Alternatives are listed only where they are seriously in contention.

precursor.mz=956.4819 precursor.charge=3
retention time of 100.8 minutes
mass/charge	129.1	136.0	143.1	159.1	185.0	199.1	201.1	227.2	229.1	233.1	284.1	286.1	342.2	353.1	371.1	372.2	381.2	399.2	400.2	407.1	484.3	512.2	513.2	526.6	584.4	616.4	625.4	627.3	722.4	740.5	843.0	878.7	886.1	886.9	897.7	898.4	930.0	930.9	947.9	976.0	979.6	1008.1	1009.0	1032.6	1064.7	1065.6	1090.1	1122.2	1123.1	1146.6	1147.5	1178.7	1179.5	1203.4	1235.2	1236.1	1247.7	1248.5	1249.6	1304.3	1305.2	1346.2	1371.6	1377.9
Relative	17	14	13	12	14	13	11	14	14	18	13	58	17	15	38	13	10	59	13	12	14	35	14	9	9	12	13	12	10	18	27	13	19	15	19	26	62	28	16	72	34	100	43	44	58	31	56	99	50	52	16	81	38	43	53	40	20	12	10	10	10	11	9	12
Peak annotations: 1008.1 y18²⁺, 1122.2 y20²⁺, 1178.7 y21²⁺, 930.0 y16²⁺, 399.2 b4, 286.1 b3, 1064.7 y19²⁺, 1235.2 y22²⁺, 512.2 b5, 979.6 y17²⁺, 843.0 y14²⁺, 898.4 y7-H2O, 740.5 b7, 513.2 b5 isotope, 484.3 a5, 229.1 b2, 625.4 b6, 400.2 b4 isotope, 1377.9 y25²⁺, 616.4 y10²⁺, 201.1 a2, 722.4 b7-H2O
Proposed sequence: IDGILLDLGVSSPQLDDAERGFSFM[+15.9949]R
Conf.: 0.99
Calculated mass: 2866.4171 Da
Matched intensity: 47%
Cleavages seen: 12 of 25
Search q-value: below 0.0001
Measured neutral mass: 2866.424 Da
Residues whose order the peaks leave open: P13-D16, D17-R26

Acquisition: Cleavage enzyme: trypsin. How were the spectra acquired? On Orbitrap Fusion, using HCD. The fragment scans are low resolution (about ±0.5 m/z).